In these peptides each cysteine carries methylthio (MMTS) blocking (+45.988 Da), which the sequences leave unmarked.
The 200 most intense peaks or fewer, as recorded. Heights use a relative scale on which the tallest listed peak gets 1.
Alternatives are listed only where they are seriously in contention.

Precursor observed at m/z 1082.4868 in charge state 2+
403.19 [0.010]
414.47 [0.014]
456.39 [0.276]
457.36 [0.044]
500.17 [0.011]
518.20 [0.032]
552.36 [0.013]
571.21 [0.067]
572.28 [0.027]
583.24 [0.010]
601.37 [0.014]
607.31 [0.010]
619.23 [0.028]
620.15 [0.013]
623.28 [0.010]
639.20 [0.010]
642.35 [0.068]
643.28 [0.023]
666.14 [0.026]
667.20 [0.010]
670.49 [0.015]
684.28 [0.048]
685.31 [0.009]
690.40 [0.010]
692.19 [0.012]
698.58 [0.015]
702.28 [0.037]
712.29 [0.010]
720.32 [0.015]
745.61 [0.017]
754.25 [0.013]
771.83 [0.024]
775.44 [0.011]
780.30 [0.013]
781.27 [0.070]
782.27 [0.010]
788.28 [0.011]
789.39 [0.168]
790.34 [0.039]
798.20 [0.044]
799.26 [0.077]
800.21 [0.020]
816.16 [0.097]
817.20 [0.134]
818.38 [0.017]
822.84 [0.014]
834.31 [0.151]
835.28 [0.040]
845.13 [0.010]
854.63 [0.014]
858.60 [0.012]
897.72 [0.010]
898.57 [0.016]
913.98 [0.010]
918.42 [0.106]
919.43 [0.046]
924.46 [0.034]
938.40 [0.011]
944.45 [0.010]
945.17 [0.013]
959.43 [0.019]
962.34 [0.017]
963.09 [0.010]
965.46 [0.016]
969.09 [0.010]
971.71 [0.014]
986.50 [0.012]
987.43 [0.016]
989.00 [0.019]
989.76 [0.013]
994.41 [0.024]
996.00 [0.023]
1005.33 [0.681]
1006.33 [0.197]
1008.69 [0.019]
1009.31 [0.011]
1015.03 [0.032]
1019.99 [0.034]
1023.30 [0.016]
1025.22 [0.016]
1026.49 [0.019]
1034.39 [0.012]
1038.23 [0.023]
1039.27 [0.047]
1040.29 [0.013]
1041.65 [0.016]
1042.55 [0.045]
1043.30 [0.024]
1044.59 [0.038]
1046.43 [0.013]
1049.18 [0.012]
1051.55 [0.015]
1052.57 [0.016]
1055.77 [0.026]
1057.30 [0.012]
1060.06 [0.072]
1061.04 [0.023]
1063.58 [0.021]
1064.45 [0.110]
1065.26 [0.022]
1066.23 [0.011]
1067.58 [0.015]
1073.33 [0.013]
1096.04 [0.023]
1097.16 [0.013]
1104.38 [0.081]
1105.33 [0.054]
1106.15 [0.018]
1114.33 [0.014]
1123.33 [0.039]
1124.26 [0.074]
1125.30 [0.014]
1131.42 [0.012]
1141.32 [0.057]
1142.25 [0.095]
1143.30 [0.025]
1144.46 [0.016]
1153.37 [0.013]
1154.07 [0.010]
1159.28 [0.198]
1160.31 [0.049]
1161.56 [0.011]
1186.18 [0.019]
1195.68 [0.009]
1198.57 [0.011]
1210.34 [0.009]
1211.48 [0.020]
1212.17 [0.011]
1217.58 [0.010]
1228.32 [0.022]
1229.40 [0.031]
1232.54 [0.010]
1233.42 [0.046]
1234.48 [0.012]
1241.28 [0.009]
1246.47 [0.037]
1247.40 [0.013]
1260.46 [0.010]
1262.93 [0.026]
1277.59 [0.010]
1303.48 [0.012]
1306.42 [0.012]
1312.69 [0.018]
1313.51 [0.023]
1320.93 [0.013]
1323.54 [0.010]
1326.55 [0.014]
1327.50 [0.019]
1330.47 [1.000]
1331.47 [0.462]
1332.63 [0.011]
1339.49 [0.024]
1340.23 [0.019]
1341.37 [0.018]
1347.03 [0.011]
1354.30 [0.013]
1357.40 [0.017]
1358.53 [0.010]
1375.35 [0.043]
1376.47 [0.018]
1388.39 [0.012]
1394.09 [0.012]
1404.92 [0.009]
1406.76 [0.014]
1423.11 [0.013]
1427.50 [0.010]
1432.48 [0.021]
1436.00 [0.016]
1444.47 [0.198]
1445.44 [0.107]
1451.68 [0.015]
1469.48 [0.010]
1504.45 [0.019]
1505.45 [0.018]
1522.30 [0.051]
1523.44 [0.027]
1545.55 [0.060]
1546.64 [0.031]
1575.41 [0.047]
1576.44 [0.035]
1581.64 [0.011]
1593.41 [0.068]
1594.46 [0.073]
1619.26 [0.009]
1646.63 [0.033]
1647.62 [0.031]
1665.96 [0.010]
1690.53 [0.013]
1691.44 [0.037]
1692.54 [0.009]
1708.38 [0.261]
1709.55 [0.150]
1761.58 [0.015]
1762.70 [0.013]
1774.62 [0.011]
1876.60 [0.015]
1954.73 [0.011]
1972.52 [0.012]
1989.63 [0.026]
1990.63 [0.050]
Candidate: SADEDTTNPEVSEFADPALR (prob. 0.99)
PTMs: none; Precursor error: -0.6 ppm; Bond coverage: 13 of 19; From protein: Uncharacterized protein (BEMITA_LOCUS10393, A0A9P0F720); Protein positions: 145-164; Residues the ladder does not order: S1-D5, P17-L19
Ions assigned: y4 (456.39) | y4 M+1 (457.36) | y5 (571.21) | y5 M+1 (572.28) | b6 (619.23) | b6 M+1 (620.15) | y6 (642.35) | y6 M+1 (643.28) | y7 (789.39) | y7 M+1 (790.34) | b8-H2O (816.16) | b8-NH3 (817.20) | b8-NH3 M+1 (818.38) | b8 (834.31) | b8 M+1 (835.28) | y8 (918.42) | y8 M+1 (919.43) | y9 (1005.33) | y9 M+1 (1006.33) | b10 (1060.06) | b10 M+1 (1061.04) | y10 (1104.38) | y10 M+1 (1105.33) | b11-H2O (1141.32) | b11-NH3 (1142.25) | b11-NH3 M+1 (1143.30) | b11 (1159.28) | b11 M+1 (1160.31) | b12-H2O (1228.32) | b12-NH3 (1229.40) | y11 (1233.42) | y11 M+1 (1234.48) | b12 (1246.47) | b12 M+1 (1247.40) | y12-NH3 (1313.51) | y12 (1330.47) | y12 M+1 (1331.47) | b13 (1375.35) | b13 M+1 (1376.47) | y13 (1444.47) | y13 M+1 (1445.44) | b14 (1522.30) | b14 M+1 (1523.44) | y14 (1545.55) | y14 M+1 (1546.64) | b15-H2O (1575.41) | b15 (1593.41) | b15 M+1 (1594.46) | y15 (1646.63) | y15 M+1 (1647.62) | b16-NH3 (1691.44) | b16-NH3 M+1 (1692.54) | b16 (1708.38) | b16 M+1 (1709.55) | b19 (1989.63)

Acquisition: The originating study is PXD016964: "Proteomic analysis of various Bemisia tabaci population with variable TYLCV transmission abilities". Organism: Bemisia tabaci. The sample: material: whole adult insects; medium: cotton seedlings. Protein digestion was performed with trypsin. Spectra from LTQ Orbitrap Velos. Fragments were measured at unit resolution, so match them within 0.5 m/z.